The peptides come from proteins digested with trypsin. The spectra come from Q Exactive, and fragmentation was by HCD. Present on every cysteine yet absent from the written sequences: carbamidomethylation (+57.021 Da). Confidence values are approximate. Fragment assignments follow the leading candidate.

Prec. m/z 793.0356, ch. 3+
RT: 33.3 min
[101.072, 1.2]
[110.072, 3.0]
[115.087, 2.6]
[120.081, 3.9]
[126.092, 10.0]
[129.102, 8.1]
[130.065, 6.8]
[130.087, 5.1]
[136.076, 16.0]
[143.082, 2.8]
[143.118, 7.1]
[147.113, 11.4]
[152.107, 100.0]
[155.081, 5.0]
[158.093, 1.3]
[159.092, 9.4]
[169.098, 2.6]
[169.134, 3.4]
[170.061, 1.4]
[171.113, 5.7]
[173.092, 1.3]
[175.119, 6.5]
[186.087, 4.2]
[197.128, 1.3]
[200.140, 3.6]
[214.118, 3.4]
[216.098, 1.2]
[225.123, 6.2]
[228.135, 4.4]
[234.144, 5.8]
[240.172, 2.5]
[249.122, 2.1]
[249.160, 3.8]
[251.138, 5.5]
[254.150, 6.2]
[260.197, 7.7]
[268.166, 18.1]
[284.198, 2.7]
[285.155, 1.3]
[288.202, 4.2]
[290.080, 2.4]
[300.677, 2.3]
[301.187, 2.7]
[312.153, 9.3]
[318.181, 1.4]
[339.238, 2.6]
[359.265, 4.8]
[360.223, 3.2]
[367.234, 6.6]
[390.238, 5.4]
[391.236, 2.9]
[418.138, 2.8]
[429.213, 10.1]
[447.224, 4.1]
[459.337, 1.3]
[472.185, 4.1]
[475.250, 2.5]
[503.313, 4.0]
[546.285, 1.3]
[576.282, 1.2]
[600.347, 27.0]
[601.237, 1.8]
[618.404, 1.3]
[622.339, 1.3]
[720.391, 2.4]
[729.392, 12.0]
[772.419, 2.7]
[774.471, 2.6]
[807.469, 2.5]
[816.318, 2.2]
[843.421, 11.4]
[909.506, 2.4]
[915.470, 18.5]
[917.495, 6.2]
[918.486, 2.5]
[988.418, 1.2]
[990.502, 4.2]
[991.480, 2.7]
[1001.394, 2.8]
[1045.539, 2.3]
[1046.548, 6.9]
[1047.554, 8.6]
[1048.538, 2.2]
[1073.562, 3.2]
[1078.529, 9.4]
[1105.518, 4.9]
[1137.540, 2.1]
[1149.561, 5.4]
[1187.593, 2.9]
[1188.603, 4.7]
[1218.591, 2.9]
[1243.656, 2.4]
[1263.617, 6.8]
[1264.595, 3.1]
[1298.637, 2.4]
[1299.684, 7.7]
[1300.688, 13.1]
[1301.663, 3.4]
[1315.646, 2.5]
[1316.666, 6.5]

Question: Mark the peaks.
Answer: 175.119 [y1], 288.202 [y2], 600.347 [y5], 300.677 [y5 2+], 729.392 [y6], 915.470 [y7], 1078.529 [y8], 1149.561 [y9], 1263.617 [y10], 312.153 [b2], 472.185 [b3], 601.237 [b4], 816.318 [b6], 1001.394 [b8], 158.093 [y1-NH3], 418.138 [internal CEQ], 101.072 [Q immonium], 136.076 [Y immonium], 159.092 [W immonium]

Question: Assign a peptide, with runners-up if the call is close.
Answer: DK(cr)CEQSANINAYWEPNTLR (prob. 99%)